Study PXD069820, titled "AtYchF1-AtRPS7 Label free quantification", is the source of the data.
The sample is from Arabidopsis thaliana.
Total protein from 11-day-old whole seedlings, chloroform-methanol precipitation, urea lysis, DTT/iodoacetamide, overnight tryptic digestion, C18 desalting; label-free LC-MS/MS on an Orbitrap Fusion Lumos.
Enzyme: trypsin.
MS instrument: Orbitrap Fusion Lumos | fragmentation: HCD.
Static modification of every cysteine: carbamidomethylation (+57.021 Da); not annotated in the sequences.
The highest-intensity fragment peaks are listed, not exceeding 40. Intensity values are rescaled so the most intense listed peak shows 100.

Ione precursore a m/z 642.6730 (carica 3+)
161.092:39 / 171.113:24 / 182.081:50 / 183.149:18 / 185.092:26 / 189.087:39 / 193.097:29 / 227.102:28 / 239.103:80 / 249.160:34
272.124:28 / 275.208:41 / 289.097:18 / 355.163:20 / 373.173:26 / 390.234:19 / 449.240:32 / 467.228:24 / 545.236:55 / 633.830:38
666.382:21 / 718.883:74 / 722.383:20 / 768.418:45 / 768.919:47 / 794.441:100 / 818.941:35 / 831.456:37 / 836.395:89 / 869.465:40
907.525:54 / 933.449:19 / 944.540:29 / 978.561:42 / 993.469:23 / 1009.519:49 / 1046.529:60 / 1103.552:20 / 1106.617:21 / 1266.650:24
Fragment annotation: y2 +KK at 275.208 | y3 +D at 390.234 | y5 +YL at 666.382 | y7 +GA at 794.441 | y8 +L at 907.525 | y9 +A at 978.561 | y10 +Q at 1106.617 | y11 +C at 1266.650 | y11^2+ at 633.830 | y13^2+ +GL at 718.883 | y14^2+ +V at 768.418 | y15^2+ +T at 818.941 | y16^2+ +T at 869.465 | b2 +ST at 189.087 | b3-H2O at 272.124 | b4-H2O at 373.173 | a2 at 161.092 | internal GL at 171.113 | internal CQ at 289.097 | y14^2+ isotope at 768.919
Top hit: STTTVGLCQALGAYLDKK, probability 0.99
Chemical formula: C83H140N22O28S | Calculated monoisotopic mass: 1924.9928 Da | Precursor mass error: +2.3 ppm | Intensity explained: 51% | Bonds covered: 12 of 17